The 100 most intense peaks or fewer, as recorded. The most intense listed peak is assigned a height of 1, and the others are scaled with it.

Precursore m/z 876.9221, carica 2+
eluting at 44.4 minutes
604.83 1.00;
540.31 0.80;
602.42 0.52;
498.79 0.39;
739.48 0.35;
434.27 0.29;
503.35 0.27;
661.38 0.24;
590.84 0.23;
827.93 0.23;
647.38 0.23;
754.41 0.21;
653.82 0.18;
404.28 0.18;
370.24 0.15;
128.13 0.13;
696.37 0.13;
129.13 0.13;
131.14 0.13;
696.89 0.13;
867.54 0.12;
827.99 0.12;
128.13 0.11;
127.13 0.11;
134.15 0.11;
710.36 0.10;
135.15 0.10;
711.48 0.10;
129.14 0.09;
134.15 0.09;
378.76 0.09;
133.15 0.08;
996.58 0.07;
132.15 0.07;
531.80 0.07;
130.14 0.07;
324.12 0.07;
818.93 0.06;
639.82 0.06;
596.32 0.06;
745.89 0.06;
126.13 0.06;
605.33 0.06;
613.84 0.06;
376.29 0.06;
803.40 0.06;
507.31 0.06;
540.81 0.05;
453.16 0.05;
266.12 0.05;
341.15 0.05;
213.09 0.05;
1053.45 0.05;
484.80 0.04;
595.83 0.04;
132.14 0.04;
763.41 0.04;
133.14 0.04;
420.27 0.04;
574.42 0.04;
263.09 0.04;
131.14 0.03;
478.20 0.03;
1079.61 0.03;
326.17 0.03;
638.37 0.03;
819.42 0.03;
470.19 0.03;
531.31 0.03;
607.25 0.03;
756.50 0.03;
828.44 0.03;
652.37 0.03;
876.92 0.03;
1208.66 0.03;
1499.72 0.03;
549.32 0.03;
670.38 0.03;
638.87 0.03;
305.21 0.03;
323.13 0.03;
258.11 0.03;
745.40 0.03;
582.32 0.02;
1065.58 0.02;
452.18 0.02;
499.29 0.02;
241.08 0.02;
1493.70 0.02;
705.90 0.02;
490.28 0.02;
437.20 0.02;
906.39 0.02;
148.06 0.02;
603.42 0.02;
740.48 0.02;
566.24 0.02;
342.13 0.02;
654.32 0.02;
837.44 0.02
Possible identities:
1. (+304.21)-VVVHQET(+79.97)EIADE (99%)
Modifications: a TMTpro tag on the N-terminus and phosphorylation on T7
Monoisotopic mass: 1751.8304 Da
Mass error: -0.4 ppm
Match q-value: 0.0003
Protein: Protein 4.1 (EPB41, P11171)
Residues: 853-864
Protein's organism: Homo sapiens
Residues the ladder does not order: T7-E8
Annotation:
* 604.83 = b(8)-H3PO4++
* 540.31 = b(7)-H3PO4++
* 602.42 = b(3)
* 498.79 = b(6)++
* 739.48 = b(4)
* 503.35 = b(2)
* 661.38 = b(9)-H3PO4++
* 827.93 = precursor-H3PO4++
* 754.41 = b(11)-H3PO4++
* 653.82 = b(8)++
* 404.28 = b(1)
* 128.13 = tag reporter
* 129.13 = tag reporter
* 131.14 = tag reporter
* 696.89 = b(10)-H3PO4++
* 867.54 = b(5)
* 128.13 = tag reporter
* 127.13 = tag reporter
* 134.15 = tag reporter
* 710.36 = b(9)++
* 135.15 = tag reporter
* 711.48 = a(4)
* 129.14 = tag reporter
* 134.15 = tag reporter
* 133.15 = tag reporter
* 996.58 = b(6)
* 132.15 = tag reporter
* 130.14 = tag reporter
* 745.89 = b(10)++
* 126.13 = tag reporter
* 605.33 = b(8)-H3PO4++ M+1
* 376.29 = a(1)
* 803.40 = b(11)++
* 540.81 = b(7)-H3PO4++ M+1
* 266.12 = int. HQ
* 1053.45 = y(9)-H3PO4
* 132.14 = tag reporter
* 133.14 = tag reporter
* 574.42 = a(3)
* 263.09 = y(2)
* 131.14 = tag reporter
* 1079.61 = b(7)-H3PO4
* 828.44 = precursor-H3PO4++ M+1
* 876.92 = precursor++
* 1208.66 = b(8)-H3PO4
* 305.21 = intact tag
* 258.11 = int. QE
* 499.29 = b(6)++ M+1
* 490.28 = b(6)-NH3++
* 148.06 = y(1)
* 603.42 = b(3) M+1
* 740.48 = b(4) M+1

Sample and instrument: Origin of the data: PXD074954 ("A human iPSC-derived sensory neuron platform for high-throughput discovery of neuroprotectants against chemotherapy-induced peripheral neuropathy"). In terms of species, the sample is from Homo sapiens. Conditions of this sample: run type: fraction series; extract: Fe-NTA phosphopeptide enrichment; fraction: 9. The proteins underwent trypsin digestion. Instrument: Orbitrap Ascend; fragmentation: HCD.